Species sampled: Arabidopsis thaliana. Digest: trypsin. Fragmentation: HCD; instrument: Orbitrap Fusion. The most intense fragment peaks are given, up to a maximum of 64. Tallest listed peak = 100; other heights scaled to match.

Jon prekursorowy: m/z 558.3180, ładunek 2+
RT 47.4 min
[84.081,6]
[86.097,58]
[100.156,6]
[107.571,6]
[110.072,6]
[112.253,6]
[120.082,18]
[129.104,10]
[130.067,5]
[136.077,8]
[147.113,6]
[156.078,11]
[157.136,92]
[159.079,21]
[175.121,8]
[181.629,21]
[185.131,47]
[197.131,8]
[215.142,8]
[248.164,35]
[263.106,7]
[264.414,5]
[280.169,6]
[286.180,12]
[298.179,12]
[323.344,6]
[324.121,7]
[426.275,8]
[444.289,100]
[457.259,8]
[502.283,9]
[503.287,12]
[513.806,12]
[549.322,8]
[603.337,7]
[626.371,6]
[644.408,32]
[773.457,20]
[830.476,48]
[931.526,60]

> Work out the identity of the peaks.
- y1 +K, 147.113
- y2 +T, 248.164
- y4 +PV, 444.289
- y6 +SL, 644.408
- y7 +E, 773.457
- y8 +G, 830.476
- y9 +T, 931.526
- b2 +AL, 185.131
- b3 +T, 286.180
- y1-H2O, 129.104
- y4-H2O, 426.275
- y9-H2O++, 457.259
- y10-H2O++, 513.806
- a2, 157.136
- precursor-H2O++, 549.322
- internal TG, 159.079
- internal PV, 197.131
- internal LT, 215.142
- internal SLP-H2O, 280.169
- internal SLP, 298.179
- immonium K-NH3, 84.081
- immonium L/I, 86.097

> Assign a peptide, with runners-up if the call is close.
ALTGESLPVTK
Est. probability: 99%